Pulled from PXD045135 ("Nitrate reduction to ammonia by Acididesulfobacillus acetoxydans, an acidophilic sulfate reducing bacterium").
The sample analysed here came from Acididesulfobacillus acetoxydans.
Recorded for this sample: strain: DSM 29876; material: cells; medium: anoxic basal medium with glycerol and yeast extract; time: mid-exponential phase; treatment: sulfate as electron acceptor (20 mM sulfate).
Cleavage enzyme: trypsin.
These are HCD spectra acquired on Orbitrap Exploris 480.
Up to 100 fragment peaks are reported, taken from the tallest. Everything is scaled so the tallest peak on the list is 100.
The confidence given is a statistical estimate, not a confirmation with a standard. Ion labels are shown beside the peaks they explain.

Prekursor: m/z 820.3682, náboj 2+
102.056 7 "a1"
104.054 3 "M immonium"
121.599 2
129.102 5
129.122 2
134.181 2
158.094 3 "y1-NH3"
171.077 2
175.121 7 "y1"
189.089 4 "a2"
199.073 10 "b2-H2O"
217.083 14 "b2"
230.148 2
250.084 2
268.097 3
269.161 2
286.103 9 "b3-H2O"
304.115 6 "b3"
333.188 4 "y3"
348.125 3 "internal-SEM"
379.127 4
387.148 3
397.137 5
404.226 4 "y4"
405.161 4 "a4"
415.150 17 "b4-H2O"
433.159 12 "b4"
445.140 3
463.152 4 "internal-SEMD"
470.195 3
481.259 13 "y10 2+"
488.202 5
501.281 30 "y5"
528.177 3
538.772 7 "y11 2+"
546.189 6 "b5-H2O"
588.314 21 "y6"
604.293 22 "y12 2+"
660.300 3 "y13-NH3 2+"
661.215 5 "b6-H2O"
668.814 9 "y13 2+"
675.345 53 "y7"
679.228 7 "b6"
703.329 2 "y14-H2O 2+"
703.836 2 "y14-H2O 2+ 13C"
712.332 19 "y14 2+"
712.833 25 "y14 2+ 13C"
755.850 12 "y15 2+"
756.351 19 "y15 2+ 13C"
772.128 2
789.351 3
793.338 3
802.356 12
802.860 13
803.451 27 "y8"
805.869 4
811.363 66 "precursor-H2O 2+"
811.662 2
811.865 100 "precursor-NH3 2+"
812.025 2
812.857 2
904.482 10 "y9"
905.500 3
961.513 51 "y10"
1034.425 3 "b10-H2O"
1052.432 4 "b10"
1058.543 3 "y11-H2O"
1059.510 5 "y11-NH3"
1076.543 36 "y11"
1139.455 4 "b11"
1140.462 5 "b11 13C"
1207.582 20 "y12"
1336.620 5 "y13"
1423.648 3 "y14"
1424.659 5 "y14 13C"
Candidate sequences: {"ESSEMDGTKSSPAGTR": "99%"}
Molecular formula: C63H106N20O29S
Theoretical neutral mass: 1638.7155 Da
Precursor error: +3.9 ppm
Share of listed intensity explained: 88%
Backbone bonds with an ion: 14 of 15
Protein: UPF0251 protein DEACI_1024 (DEACI_1024, A0A8S0WWQ1)
Taxon: Acididesulfobacillus acetoxydans
Precursor neutral mass: 1638.722 Da
Residues the ladder does not order: G14-T15